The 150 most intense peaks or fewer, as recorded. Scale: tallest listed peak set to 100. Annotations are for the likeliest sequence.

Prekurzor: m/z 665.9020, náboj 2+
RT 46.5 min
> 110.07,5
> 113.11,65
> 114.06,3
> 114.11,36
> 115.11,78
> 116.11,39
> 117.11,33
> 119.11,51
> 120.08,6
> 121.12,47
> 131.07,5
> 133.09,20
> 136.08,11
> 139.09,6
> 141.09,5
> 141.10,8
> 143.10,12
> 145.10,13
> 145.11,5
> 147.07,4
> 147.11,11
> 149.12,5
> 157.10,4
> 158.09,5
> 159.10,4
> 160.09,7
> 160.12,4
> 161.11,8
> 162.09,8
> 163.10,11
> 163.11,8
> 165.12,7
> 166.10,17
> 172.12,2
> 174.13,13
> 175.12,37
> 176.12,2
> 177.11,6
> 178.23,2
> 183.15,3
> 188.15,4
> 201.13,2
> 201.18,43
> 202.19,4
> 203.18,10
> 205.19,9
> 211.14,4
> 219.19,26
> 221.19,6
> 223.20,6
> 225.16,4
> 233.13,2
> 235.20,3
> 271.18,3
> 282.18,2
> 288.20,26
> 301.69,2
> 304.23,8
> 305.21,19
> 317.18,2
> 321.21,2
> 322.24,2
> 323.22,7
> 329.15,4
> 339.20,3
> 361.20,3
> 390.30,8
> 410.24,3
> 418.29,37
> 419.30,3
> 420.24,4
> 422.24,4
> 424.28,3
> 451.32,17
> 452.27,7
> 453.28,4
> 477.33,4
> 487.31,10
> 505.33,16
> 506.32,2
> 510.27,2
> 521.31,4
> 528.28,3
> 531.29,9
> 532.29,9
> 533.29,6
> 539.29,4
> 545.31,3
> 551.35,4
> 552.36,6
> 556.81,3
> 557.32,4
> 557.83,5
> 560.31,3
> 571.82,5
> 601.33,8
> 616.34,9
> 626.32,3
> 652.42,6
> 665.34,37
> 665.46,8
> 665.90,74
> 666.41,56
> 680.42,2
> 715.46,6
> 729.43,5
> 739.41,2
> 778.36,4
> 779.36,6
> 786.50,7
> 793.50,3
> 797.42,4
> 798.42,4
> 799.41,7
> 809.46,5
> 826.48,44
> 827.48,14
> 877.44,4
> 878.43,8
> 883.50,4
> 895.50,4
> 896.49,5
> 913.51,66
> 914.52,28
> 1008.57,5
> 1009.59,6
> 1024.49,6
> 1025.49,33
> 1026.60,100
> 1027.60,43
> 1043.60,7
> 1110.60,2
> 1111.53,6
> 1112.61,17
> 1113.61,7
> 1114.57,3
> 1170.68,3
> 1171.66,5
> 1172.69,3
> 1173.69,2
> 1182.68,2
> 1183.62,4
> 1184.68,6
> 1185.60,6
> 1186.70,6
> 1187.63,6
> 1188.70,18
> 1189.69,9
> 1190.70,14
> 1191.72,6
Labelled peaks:
- 113.11: reporter
- 114.11: reporter
- 115.11: reporter
- 116.11: reporter
- 117.11: reporter
- 119.11: reporter
- 121.12: reporter
- 158.09: y1-NH3
- 175.12: y1
- 176.12: y1 isotope
- 271.18: y2-NH3
- 282.18: int(PLA)
- 288.20: y2
- 329.15: int(AQE)
- 390.30: a1
- 418.29: b1
- 419.30: b1 isotope
- 477.33: a2
- 487.31: b2-H2O
- 505.33: b2
- 528.28: y4-NH3
- 545.31: y4
- 616.34: y5
- 665.90: parent++
- 666.41: parent++ isotope
- 715.46: b4
- 729.43: y6
- 786.50: b5
- 809.46: y7-NH3
- 826.48: y7
- 827.48: y7 isotope
- 895.50: y8-H2O
- 896.49: y8-NH3
- 913.51: y8
- 914.52: y8 isotope
- 1043.60: b7
Proposed sequence: [iTRAQ8plex]-LSPLAQELR (0.99)
Chemical formula: C52[13C]7H103N16[15N]O17
Calculated monoisotopic mass: 1329.7923 Da
Intensity explained: 48%
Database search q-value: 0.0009
From protein: Apolipoprotein A-I (APOA1, P15497)
Position in protein: 164-172
Observed mass: 1329.789 Da

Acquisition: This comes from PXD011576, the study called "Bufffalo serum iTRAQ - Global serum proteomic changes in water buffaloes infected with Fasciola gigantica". The sample comes from Bos taurus. The sample: material: serum; extract: abundant protein depletion (ProteoMiner), tryptic peptides. Enzyme used for proteolysis: trypsin. Spectra were acquired by HCD fragmentation; the instrument was LTQ Orbitrap.